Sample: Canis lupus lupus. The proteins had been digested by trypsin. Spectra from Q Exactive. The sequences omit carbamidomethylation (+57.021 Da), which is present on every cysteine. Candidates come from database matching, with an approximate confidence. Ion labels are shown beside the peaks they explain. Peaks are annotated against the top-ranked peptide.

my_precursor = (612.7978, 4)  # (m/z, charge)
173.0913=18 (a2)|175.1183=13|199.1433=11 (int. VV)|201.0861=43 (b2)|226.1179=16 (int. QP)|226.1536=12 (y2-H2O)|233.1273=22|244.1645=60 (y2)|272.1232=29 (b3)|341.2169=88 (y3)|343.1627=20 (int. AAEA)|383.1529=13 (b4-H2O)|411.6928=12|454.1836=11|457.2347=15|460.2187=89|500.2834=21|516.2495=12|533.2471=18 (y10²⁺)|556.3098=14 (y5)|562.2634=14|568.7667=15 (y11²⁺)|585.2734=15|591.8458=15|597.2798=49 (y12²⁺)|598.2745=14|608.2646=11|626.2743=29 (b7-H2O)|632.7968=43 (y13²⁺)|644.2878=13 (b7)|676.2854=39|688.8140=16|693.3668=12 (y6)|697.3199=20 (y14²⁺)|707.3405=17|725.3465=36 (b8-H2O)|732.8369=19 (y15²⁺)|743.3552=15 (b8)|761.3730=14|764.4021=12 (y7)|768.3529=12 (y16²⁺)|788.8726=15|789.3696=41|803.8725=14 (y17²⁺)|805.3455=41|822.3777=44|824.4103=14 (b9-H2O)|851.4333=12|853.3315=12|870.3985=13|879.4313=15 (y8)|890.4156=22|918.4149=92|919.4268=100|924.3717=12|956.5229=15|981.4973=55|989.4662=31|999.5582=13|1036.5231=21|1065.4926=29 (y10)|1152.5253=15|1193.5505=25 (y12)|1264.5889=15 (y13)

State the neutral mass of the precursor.
Multiplying (m/z − 1.00728) by 4 gives a neutral mass of 2447.162 Da.

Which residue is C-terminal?
Lysine [K].

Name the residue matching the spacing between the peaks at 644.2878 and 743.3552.
Spacing 99.0674 -> valine (V), residue mass 99.0684.

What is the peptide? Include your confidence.
EAAEAATVVAAAEAGAGEDAHSQPPK
Match confidence: 0.99

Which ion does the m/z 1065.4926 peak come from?
The signal at m/z 1065.4926 corresponds to y10, namely the last 10 residues (GEDAHSQPPK), charge 1+.

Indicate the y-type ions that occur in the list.
y2, y3, y5, y6, y7, y8, y10, y11, y12, y13, y14, y15, y16 and y17.

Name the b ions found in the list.
b2, b3, b7 and b8.